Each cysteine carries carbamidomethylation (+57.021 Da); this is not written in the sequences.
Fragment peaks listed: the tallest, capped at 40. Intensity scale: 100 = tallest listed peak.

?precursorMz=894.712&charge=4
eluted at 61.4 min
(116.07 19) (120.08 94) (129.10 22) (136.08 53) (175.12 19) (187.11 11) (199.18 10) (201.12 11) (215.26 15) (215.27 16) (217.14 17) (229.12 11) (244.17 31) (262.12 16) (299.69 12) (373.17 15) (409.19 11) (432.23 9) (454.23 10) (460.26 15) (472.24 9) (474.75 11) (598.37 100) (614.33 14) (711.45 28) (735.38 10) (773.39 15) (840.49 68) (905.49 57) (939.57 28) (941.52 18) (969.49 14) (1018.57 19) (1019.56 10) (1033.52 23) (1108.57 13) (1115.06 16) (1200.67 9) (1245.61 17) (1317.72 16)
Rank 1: RFQPALLDLSTVEDHNTQYFNFVELPAAALR
Confidence: 0.90
Modified residues: none
Share of listed intensity explained: 61%
Bonds covered: 12 of 30
Protein: Protein O-linked-mannose beta-1,4-N-acetylglucosaminyltransferase 2 (POMGNT2, Q8NAT1)
Residues: 111-141
Species: Homo sapiens
Peak assignments:
120.08: imm F
136.08: imm Y
175.12: y1
201.12: internal LS
229.12: internal LD
262.12: internal FN
299.69: y6++
409.19: internal FNF
432.23: b3
598.37: y6
711.45: y7
840.49: y8
939.57: y9
941.52: b8
969.49: b17++
1033.52: b18++
1115.06: b19++
1200.67: y11
1245.61: b21++

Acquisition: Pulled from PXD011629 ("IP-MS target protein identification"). Experimental condition: material: SDS-PAGE gel band of immunoprecipitate; treatment: immunoprecipitation with monoclonal antibody; extract: antibody pull-down, in-gel digest. The proteins were cleaved with trypsin. Fragment ions were generated by HCD.